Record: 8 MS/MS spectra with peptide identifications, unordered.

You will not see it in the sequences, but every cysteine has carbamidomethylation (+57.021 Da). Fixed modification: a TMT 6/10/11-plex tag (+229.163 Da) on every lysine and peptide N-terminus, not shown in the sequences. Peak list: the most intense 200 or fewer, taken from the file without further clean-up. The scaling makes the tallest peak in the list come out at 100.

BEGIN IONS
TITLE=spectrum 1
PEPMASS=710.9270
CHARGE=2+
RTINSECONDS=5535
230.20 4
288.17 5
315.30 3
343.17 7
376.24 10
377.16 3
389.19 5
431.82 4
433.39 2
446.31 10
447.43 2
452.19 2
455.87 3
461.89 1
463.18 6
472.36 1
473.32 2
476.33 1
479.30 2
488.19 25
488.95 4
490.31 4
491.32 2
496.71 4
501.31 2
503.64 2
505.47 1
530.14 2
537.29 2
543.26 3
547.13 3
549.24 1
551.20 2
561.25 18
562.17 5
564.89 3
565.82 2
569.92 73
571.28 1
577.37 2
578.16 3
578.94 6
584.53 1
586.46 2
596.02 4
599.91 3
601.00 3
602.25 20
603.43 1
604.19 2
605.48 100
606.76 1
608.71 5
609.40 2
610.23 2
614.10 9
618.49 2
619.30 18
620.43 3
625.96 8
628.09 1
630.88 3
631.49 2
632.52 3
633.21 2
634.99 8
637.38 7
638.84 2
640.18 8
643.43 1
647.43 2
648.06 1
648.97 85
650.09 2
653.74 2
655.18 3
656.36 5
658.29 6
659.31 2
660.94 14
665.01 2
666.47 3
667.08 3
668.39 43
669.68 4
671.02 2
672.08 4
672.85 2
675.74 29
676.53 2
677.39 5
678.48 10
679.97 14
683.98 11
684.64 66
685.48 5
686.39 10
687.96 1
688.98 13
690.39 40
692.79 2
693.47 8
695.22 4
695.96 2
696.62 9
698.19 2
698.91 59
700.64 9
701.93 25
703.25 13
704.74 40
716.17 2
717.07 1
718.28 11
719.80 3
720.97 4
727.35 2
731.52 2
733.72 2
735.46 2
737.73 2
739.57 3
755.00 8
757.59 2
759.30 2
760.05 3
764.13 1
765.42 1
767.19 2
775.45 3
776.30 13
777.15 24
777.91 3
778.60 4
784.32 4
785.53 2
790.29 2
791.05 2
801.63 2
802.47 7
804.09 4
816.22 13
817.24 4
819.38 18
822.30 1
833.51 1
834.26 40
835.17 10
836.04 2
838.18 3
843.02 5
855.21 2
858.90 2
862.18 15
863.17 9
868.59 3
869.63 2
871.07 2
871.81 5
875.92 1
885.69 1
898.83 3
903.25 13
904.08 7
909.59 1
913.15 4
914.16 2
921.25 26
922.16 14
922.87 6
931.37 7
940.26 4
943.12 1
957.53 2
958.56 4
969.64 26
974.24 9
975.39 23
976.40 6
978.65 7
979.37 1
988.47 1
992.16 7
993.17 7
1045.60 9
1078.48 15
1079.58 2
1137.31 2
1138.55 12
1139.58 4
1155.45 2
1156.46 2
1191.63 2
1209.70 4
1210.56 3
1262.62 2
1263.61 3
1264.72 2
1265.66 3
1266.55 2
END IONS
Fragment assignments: 488.19 [y_2-NH3], 701.93 [parent-H2O++], 602.25 [y_3], 619.30 [b_3], 819.38 [b_5], 1078.48 [y_7], 703.25 [y_4], 718.28 [b_4], 376.24 [y_1], 686.39 [y_4-NH3], 1045.60 [b_7], 802.47 [y_5], 931.37 [y_6], 343.17 [b_1], 490.31 [b_2], 620.43 [b_3 13C], 377.16 [y_1 13C], 1079.58 [y_7 13C], 603.43 [y_3 13C]
Interpretation: LFEVTPEK (highly likely, 90%)
Molecular formula: C61[13C]8H111N11[15N]2O18
Error: +1.1 ppm
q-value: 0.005
From protein: U3 small nucleolar RNA-associated protein 4 homolog (Utp4, Q8R2N2)
Measured neutral mass: 1419.839 Da
Order taken from the database: P6-E7

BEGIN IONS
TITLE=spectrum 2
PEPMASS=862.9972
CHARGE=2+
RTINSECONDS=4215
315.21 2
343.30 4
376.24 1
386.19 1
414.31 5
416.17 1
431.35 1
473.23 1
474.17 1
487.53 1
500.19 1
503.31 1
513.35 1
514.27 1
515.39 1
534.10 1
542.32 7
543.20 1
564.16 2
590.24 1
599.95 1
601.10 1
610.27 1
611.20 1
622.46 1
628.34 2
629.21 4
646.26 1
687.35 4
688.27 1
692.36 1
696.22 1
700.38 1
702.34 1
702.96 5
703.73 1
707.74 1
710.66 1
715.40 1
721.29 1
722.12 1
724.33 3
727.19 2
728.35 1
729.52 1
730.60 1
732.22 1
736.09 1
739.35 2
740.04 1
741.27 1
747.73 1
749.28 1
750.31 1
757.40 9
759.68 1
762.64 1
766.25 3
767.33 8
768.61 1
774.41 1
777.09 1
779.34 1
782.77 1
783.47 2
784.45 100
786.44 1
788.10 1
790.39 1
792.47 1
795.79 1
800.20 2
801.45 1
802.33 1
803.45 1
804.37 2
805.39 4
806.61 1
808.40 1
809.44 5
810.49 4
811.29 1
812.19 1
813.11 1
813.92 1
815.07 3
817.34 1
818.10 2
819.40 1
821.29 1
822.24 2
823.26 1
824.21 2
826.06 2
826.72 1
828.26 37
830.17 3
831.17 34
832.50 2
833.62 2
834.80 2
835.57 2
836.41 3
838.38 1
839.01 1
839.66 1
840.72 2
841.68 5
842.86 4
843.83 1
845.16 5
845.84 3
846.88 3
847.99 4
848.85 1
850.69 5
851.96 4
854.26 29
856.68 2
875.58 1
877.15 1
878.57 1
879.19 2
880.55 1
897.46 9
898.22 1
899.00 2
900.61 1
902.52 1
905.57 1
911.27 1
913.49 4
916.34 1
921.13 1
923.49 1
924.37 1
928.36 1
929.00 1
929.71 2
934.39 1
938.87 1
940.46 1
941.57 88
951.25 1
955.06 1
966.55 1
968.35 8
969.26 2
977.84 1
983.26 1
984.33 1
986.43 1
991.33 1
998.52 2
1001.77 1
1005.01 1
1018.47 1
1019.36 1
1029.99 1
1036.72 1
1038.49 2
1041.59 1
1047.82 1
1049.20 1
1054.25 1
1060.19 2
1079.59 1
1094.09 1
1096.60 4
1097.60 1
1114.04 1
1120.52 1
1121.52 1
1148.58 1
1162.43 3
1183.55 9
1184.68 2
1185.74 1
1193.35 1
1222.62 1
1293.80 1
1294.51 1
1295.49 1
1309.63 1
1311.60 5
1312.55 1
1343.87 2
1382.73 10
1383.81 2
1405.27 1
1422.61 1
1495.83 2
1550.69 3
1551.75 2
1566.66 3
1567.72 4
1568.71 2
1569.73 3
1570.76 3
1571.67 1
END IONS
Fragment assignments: 784.45 [y_7], 941.57 [b_7], 828.26 [b_6], 854.26 [parent-H2O++], 1382.73 [y_13], 757.40 [b_5], 897.46 [y_8], 1183.55 [y_11], 968.35 [y_9], 767.33 [y_7-NH3], 542.32 [b_3], 414.31 [b_2], 1311.60 [y_12], 1096.60 [y_10], 629.21 [b_4], 913.49 [a_7], 687.35 [y_6], 343.30 [b_1], 1550.69 [b_13], 766.25 [y_7-H2O], 1184.68 [y_11 13C], 1383.81 [y_13 13C], 969.26 [y_9 13C], 1551.75 [b_13 13C], 1312.55 [y_12 13C], 1097.60 [y_10 13C], 543.20 [b_3 13C], 688.27 [y_6 13C]
Interpretation: LAQSQALPPSSLQR (almost certain, 99%)
Molecular formula: C72[13C]4H130N21[15N]O23
Error: +0.9 ppm
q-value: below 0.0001
From protein: Nicastrin (Ncstn, P57716)
Measured neutral mass: 1723.980 Da
Order taken from the database: P9-Q13

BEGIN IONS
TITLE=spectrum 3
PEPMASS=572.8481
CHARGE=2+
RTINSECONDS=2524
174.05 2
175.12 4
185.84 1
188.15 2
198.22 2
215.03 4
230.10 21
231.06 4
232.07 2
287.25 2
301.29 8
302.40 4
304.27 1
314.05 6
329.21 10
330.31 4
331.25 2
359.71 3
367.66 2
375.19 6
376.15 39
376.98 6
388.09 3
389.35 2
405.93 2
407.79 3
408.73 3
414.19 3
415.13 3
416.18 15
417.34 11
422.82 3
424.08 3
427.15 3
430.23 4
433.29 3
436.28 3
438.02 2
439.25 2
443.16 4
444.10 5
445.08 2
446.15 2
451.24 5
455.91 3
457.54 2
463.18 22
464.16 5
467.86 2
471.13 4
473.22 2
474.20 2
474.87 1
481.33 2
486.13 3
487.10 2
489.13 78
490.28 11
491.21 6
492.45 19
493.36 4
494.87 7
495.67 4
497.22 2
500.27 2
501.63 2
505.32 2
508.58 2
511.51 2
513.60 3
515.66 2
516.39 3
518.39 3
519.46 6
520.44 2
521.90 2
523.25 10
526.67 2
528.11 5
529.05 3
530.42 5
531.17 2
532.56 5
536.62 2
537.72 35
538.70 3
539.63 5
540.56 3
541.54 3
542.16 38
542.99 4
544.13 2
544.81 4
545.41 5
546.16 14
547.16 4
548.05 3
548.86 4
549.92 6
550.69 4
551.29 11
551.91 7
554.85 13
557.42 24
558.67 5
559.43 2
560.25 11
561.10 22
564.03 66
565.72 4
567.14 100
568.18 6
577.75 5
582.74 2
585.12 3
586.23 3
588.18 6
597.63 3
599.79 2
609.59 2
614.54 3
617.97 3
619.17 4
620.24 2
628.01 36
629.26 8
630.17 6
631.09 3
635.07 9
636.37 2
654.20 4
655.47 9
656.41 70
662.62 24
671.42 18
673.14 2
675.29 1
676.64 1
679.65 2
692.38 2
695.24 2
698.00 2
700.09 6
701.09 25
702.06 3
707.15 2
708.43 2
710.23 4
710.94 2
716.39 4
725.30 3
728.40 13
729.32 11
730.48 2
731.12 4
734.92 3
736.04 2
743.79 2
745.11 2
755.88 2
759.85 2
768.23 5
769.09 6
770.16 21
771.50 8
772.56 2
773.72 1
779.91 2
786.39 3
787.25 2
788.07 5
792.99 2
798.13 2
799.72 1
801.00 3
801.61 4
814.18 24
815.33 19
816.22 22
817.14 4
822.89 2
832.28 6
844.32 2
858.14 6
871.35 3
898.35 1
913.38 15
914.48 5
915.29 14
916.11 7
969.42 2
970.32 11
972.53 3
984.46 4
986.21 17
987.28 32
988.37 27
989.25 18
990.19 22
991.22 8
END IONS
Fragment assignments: 489.13 [b_3], 656.41 [y_6], 564.03 [parent-H2O++], 557.42 [y_5], 913.38 [b_7], 970.32 [b_8], 490.28 [b_3 13C], 588.18 [b_4], 914.48 [b_7 13C], 471.13 [b_3-H2O]
Interpretation: GSDVIIVGR (almost certain, 99%)
Molecular formula: C47[13C]4H90N13[15N]O15
Error: +0.2 ppm
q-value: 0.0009
From protein: Uridine 5'-monophosphate synthase (Umps, P13439)
Measured neutral mass: 1143.682 Da
Order taken from the database: G1-D3, I5-V7

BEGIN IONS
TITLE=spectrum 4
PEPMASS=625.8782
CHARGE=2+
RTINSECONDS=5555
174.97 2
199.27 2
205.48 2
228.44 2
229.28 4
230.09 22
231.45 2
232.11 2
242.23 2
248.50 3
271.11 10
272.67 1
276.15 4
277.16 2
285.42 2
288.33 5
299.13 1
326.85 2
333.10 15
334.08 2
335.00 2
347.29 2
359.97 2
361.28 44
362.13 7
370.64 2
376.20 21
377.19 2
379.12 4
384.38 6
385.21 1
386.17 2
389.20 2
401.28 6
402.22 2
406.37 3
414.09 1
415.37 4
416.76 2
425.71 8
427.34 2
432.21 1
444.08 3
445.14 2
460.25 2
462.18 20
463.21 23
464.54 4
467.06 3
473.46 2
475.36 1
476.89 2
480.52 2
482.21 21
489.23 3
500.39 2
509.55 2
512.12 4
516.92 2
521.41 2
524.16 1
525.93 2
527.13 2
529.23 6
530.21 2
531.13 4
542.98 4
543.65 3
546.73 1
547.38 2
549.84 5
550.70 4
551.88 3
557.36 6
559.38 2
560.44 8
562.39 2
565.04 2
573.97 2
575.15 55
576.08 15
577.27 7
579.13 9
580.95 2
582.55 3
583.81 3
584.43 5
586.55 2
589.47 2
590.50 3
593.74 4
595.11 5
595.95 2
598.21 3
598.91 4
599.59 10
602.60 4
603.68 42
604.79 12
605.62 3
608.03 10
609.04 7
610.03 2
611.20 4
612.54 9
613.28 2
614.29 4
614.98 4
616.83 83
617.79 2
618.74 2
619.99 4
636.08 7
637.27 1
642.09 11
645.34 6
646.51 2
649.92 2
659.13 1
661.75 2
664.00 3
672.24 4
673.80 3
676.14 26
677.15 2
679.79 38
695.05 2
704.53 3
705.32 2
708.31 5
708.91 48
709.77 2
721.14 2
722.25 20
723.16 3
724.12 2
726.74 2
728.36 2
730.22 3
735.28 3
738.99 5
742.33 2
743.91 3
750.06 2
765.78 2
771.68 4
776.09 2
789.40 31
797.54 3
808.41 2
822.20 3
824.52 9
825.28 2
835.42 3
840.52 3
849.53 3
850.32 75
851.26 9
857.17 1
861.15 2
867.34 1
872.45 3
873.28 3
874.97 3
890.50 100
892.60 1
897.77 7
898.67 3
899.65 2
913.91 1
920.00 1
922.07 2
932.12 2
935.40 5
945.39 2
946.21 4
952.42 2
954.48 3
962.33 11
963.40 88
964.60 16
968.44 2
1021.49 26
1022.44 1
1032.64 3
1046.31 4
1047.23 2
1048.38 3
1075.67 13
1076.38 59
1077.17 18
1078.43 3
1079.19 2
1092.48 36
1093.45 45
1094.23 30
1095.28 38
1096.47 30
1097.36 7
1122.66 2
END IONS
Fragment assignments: 890.50 [y_7], 963.40 [b_6], 616.83 [parent-H2O++], 850.32 [b_5], 1076.38 [b_7], 575.15 [b_3], 361.28 [b_1], 789.40 [y_6], 676.14 [y_5], 722.25 [b_4], 462.18 [b_2], 576.08 [b_3 13C], 333.10 [a_1], 271.11 [y_2-NH3], 851.26 [b_5 13C], 362.13 [b_1 13C], 529.23 [y_4], 401.28 [y_3], 444.08 [b_2-H2O], 723.16 [b_4 13C], 402.22 [y_3 13C], 174.97 [y_1], 530.21 [y_4 13C], 677.15 [y_5 13C]
Interpretation: MTLFQLLR (almost certain, 99%)
Molecular formula: C55[13C]4H100N13[15N]O13S
Error: -0.1 ppm
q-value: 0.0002
From protein: NADH dehydrogenase [ubiquinone] 1 beta subcomplex subunit 1 (Ndufb1, P0DN34)
Measured neutral mass: 1249.742 Da
Order taken from the database: none

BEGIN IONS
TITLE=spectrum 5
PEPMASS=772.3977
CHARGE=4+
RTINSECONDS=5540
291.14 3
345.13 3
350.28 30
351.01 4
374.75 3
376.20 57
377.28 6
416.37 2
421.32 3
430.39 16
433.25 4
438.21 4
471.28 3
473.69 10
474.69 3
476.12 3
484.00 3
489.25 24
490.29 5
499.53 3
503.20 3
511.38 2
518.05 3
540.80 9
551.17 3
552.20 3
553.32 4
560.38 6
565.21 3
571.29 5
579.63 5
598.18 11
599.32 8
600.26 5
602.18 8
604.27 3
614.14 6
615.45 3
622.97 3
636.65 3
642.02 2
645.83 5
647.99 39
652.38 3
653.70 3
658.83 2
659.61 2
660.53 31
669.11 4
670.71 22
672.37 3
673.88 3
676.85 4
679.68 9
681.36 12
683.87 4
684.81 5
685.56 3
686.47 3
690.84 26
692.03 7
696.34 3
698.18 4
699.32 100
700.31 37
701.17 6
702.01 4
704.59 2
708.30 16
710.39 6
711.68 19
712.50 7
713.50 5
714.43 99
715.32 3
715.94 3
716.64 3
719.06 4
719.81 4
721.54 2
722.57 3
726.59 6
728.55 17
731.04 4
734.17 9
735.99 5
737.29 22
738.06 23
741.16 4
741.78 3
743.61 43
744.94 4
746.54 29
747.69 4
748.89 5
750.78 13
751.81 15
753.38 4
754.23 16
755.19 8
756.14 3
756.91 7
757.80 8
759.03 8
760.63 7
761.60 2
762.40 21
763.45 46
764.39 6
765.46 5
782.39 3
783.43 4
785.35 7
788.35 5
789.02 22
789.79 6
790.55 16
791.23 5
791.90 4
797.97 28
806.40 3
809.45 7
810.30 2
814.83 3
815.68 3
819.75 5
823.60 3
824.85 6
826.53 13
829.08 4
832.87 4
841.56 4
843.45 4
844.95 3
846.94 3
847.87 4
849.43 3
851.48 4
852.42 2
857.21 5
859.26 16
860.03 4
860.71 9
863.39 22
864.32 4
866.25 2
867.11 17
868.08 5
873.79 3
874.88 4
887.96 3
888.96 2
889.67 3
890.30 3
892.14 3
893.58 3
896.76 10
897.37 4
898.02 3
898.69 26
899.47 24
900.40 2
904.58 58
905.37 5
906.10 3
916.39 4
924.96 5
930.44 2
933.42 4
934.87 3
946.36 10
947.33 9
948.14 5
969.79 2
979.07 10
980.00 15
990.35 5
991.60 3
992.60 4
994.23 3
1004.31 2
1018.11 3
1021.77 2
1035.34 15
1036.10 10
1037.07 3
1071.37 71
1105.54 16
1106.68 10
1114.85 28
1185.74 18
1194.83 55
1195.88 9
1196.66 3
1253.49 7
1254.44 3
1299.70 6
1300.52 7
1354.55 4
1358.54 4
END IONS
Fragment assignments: 699.32 [y_4], 1071.37 [b_17++], 376.20 [y_1], 1194.83 [b_19++], 647.99 [b_9++], 700.31 [y_4 13C], 350.28 [y_4++], 1114.85 [b_18++], 797.97 [b_12++], 489.25 [y_2], 789.02 [b_12-H2O++], 863.39 [b_13++], 762.40 [b_11++], 711.68 [b_10++], 859.26 [y_5], 430.39 [y_5++], 1105.54 [b_18-H2O++], 1035.34 [b_16++], 681.36 [y_4-H2O or y_10++], 598.18 [b_8++], 946.36 [y_6 or y_15++], 896.76 [y_14++], 473.69 [y_6++], 979.07 [b_15++], 540.80 [b_7++], 377.28 [y_1 13C], 490.29 [y_2 13C], 565.21 [b_3]
Interpretation: HVVQEEEDVQTAMACLASCPLLK (almost certain, 99%)
Molecular formula: C126[13C]8H222N32[15N]2O42S3
Error: -1.1 ppm
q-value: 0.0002
From protein: Vacuolar protein sorting-associated protein 18 homolog (Vps18, Q8R307)
Measured neutral mass: 3085.562 Da
Order taken from the database: H1-V3, Q4-E7, A14-C15, P20-L21

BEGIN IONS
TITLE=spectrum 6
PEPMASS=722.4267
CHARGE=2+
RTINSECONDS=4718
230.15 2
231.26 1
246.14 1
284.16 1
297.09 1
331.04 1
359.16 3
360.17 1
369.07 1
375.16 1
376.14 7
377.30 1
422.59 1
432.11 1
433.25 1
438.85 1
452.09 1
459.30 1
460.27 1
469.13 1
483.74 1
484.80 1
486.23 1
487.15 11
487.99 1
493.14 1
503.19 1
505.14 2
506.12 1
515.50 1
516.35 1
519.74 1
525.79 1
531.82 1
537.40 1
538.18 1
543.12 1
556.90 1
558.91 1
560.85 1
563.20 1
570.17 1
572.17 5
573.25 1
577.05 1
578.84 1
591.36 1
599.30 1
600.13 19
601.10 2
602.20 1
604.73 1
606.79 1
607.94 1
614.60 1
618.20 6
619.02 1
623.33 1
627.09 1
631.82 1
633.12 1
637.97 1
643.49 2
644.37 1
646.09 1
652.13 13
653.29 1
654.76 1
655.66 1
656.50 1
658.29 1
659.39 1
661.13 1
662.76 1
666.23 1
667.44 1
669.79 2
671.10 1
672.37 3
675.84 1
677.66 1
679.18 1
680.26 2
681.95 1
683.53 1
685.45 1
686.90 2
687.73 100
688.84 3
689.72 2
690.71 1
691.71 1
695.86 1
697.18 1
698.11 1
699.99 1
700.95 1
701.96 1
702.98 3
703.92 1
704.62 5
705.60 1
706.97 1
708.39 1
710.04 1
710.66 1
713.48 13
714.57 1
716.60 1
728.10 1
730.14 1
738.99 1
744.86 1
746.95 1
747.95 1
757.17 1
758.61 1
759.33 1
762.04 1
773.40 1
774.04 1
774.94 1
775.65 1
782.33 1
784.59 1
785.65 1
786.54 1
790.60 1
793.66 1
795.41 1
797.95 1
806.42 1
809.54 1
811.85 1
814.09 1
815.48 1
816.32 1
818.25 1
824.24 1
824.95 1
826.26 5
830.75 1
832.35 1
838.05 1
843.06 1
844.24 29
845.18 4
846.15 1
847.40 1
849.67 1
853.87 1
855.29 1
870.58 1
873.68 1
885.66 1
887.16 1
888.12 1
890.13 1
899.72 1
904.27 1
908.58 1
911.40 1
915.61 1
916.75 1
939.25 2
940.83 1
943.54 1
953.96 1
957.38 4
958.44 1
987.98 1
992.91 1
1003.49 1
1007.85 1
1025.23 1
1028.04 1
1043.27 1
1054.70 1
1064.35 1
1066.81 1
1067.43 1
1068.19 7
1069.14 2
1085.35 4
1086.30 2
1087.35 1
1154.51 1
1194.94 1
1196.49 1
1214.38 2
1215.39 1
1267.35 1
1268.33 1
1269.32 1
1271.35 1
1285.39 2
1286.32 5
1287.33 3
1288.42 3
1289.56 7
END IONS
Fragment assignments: 844.24 [y_5], 600.13 [b_3], 713.48 [parent-H2O++], 487.15 [b_2], 376.14 [y_1], 618.20 [y_3], 572.17 [a_3], 845.18 [y_5 13C], 1085.35 [y_7], 957.38 [y_6], 1086.30 [y_7 13C], 377.30 [y_1 13C], 958.44 [y_6 13C], 487.99 [b_2 13C], 619.02 [y_3 13C]
Interpretation: EQLPELEK (almost certain, 99%)
Molecular formula: C59[13C]8H112N12[15N]2O20
Error: +0.1 ppm
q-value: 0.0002
From protein: Rap guanine nucleotide exchange factor 4 (Rapgef4, Q9EQZ6)
Measured neutral mass: 1442.839 Da
Order taken from the database: P4-E5, L6-E7

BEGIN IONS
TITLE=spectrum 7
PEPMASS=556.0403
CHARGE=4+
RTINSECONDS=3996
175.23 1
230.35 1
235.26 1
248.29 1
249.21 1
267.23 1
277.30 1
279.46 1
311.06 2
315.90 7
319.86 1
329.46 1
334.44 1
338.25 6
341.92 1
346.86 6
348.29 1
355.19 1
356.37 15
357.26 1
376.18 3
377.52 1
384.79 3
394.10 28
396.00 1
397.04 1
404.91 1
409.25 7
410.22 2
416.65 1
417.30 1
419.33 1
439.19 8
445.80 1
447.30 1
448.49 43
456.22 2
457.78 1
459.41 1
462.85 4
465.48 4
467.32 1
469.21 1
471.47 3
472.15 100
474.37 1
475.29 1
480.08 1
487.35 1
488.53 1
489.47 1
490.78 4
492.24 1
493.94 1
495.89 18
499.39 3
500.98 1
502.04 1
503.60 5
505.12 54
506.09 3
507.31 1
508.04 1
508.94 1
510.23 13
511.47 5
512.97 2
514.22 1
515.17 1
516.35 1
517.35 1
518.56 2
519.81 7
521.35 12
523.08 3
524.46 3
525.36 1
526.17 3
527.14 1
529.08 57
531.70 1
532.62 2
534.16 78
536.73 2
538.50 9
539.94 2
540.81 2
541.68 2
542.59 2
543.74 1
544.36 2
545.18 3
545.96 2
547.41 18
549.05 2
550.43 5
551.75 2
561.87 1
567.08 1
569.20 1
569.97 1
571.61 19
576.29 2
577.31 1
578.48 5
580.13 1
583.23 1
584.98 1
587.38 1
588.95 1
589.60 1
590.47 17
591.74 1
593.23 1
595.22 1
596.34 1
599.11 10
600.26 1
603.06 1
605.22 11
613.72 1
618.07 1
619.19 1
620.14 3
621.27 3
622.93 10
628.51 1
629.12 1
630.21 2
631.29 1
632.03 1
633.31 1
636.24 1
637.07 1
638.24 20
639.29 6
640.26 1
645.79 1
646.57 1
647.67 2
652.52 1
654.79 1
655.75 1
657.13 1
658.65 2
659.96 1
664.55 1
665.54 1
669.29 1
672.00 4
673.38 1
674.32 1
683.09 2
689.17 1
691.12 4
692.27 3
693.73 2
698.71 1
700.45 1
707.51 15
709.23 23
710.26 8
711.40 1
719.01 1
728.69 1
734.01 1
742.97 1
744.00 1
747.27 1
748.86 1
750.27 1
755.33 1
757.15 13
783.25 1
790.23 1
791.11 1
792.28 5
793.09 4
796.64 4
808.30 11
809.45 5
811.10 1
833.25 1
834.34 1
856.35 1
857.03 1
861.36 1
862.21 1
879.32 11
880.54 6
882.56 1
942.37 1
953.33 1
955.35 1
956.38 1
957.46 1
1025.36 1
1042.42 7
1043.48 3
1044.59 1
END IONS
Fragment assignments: 472.15 [b_10+++], 534.16 [b_7++], 505.12 [b_11+++], 448.49 [b_9+++], 394.10 [b_8+++], 709.23 [y_6], 638.24 [y_5], 590.47 [b_8++], 707.51 [b_10++], 510.23 [y_4], 757.15 [b_11++], 808.30 [y_7], 879.32 [y_8], 605.22 [b_14+++], 710.26 [y_6 13C], 409.25 [y_3], 1042.42 [y_9], 639.29 [y_5 13C], 792.28 [b_12++], 809.45 [y_7 13C], 1043.48 [y_9 13C], 410.22 [y_3 13C]
Interpretation: REDMAPHIYAVAQTAYR (almost certain, 99%)
Molecular formula: C95[13C]4H154N27[15N]O28S
Error: +0.4 ppm
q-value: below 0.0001
From protein: Unconventional myosin-XVIIIa (Myo18a, Q9JMH9)
Measured neutral mass: 2220.132 Da
Order taken from the database: R1-H7, A15-R17

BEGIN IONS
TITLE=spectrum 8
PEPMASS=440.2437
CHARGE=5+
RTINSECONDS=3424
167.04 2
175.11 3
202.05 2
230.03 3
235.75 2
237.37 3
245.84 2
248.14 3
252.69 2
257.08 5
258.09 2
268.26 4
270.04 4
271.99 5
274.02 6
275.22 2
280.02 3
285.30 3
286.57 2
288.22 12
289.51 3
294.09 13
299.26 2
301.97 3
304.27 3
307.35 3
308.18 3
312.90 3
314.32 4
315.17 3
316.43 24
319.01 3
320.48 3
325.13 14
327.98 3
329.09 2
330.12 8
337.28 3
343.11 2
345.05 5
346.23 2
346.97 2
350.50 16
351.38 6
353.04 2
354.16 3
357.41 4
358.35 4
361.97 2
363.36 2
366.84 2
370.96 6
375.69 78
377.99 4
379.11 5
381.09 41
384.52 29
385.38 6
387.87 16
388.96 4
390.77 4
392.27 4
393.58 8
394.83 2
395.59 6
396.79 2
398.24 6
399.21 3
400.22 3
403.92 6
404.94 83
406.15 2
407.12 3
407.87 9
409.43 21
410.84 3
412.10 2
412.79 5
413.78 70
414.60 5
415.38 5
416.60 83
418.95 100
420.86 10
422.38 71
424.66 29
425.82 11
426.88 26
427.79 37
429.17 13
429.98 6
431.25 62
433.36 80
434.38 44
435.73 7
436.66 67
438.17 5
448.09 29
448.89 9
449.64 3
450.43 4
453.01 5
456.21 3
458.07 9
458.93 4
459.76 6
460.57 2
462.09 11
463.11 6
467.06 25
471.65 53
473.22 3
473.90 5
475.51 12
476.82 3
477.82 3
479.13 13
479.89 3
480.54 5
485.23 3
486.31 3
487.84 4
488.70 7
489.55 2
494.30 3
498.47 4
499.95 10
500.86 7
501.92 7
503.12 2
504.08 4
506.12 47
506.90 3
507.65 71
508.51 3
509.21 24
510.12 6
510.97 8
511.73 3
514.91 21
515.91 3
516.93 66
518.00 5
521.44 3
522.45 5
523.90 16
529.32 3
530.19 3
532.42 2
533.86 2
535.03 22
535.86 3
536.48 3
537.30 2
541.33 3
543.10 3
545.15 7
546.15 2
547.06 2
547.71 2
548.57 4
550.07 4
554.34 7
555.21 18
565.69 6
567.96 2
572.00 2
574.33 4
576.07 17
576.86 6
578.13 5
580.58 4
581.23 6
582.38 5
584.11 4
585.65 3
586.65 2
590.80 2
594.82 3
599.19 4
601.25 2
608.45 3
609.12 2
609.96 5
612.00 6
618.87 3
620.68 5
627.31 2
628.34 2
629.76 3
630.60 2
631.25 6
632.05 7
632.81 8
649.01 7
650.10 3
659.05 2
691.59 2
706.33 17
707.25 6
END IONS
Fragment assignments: 422.38 [b_7+++], 436.66 [parent-H2O^5], 471.65 [b_8+++], 448.09 [y_3], 555.21 [b_10+++], 706.33 [b_8++], 523.90 [y_8++], 288.22 [y_2]
Interpretation: KLPCGHLFHNSCLR (almost certain, 98%)
Molecular formula: C91[13C]8H159N27[15N]2O23S2
Error: +0.3 ppm
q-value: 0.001
From protein: E3 ubiquitin-protein ligase AMFR (Amfr, Q9R049)
Measured neutral mass: 2196.182 Da
Order taken from the database: K1-H6, H9-N10, L13-R14

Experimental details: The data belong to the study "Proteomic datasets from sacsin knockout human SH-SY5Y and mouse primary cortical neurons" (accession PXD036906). Sample species: Mus musculus. Proteolytic enzyme: trypsin. Ion dissociation was performed by CID. Fragment m/z values are accurate only to about 0.5.